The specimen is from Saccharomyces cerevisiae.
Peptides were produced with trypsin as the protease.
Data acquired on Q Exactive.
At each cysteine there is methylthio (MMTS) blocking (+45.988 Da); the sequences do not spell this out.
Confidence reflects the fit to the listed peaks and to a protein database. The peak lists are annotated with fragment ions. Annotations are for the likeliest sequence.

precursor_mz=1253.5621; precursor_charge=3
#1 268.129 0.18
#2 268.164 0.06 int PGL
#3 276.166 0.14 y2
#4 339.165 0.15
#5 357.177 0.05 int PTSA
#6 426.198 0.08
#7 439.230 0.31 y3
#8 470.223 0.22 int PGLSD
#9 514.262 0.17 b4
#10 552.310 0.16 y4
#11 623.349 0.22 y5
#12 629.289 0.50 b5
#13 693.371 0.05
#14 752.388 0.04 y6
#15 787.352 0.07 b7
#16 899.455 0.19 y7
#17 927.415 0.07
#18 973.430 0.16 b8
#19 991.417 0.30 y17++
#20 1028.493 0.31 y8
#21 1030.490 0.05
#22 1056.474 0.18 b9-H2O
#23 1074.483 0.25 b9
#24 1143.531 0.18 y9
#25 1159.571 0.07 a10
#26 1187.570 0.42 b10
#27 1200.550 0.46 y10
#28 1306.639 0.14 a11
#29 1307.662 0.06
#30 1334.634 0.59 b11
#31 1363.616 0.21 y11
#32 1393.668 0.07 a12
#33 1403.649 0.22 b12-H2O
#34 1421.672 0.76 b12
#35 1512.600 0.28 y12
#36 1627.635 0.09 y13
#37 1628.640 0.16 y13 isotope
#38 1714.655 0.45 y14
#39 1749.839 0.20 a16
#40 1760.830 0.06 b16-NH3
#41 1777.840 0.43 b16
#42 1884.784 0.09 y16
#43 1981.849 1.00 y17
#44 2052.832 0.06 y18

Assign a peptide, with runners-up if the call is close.
* RVEEN(+0.98)GTWTLFSPTSAPGLSDCYGDEFEALYTR (98%)